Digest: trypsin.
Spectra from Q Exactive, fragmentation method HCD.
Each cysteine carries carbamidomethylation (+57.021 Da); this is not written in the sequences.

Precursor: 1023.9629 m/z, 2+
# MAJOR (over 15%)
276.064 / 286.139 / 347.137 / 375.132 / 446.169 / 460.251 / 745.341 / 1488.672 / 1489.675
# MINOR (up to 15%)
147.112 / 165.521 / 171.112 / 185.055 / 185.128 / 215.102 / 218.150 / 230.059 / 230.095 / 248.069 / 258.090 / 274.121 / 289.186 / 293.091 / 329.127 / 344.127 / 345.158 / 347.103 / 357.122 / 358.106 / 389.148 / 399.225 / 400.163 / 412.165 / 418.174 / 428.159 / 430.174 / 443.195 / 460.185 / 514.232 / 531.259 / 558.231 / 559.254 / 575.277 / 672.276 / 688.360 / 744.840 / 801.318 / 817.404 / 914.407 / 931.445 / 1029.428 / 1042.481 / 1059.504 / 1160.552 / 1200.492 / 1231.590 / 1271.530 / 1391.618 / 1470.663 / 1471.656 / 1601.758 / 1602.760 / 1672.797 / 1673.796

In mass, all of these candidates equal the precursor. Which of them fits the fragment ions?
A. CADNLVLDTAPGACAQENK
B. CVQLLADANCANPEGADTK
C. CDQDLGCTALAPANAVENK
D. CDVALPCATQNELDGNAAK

It is D, CDVALPCATQNELDGNAAK. Tally of matched b and y ions: 2 for A, 1 for B, 2 for C and 20 for D.

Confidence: high
Fragment annotation: {"y1": 147.112, "internal VA": 171.112, "internal AL": 185.128, "internal DV": 215.102, "y2": 218.150, "internal PC-CO": 230.095, "a2": 248.069, "internal PC": 258.090, "b2": 276.064, "internal DVA": 286.139, "y3": 289.186, "internal PCA": 329.127, "a3": 347.137, "b3-H2O": 357.122, "b3": 375.132, "internal DVAL": 399.225, "a4": 418.174, "b4-H2O": 428.159, "internal PCAT": 430.174, "b4": 446.169, "y5": 460.251, "a5": 531.259, "internal PCATQ": 558.231, "b5": 559.254, "y6": 575.277, "internal PCATQN": 672.276, "y7": 688.360, "y14²⁺": 744.840, "y14²⁺+i": 745.341, "y8": 817.404, "y9": 931.445, "y10-NH3": 1042.481, "y10": 1059.504, "y11": 1160.552, "y12": 1231.590, "y13": 1391.618, "y14-H2O": 1470.663, "y14-NH3": 1471.656, "y14": 1488.672, "y14+i": 1489.675, "y15": 1601.758, "y15+i": 1602.760, "y16": 1672.797, "y16+i": 1673.796}